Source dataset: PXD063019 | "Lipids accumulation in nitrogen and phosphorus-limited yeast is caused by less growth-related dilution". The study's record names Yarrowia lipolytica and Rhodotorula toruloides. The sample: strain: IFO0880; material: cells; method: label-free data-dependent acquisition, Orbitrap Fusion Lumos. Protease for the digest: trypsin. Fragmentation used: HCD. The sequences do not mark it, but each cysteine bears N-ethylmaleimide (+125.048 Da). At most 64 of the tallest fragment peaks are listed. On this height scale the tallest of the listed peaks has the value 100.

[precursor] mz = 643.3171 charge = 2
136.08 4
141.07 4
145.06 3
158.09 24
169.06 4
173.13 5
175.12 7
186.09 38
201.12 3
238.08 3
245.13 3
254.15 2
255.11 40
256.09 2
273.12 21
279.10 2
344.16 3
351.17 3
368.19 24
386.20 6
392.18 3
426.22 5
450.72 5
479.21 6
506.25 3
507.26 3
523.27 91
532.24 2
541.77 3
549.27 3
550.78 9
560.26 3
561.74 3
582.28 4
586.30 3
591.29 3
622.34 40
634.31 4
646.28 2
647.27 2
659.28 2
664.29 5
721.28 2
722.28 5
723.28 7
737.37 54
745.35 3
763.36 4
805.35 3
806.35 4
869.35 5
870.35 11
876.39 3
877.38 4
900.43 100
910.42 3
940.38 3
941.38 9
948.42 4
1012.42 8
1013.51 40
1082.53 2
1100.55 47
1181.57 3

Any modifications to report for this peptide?
No.

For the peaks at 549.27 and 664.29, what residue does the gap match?
The residue mass of aspartate (D) is 115.03, which matches the gap of 115.02.

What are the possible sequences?
NASLYDVPGGHR [0.99]

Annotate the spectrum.
y1 175.12
y4 426.22
y5 523.27
y6 622.34
y7 737.37
y8 900.43
y8^2 450.72
y9 1013.51
y9^2 507.26
y10 1100.55
y10^2 550.78
y11^2 586.30
b2 186.09
b3 273.12
b4 386.20
b5 549.27
b6 664.29
b7 763.36
y5-NH3 506.25
y10-H2O 1082.53
y10-H2O^2 541.77
b2-NH3 169.06
b3-H2O 255.11
b3-NH3 256.09
b4-H2O 368.19
b5-NH3 532.24
b6-H2O 646.28
b6-NH3 647.27
b7-H2O 745.35
a2 158.09
a3 245.13
parent-H2O^2 634.31
internal SL-CO 173.13
internal SL 201.12
internal VPG 254.15
internal YD 279.10
internal LYD 392.18
internal SLYD 479.21
immonium Y 136.08

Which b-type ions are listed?
b2, b3, b4, b5, b6 and b7.

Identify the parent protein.
Prohibitin (Rt10032_c11g4493, A0A511KKS8, Rhodotorula toruloides), residues 22 to 33 (other genes whose proteins hold it: 2).

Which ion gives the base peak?
m/z 900.43 is identified as y8, representing the last 8 residues (YDVPGGHR), charge 1+.

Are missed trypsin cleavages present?
It has none.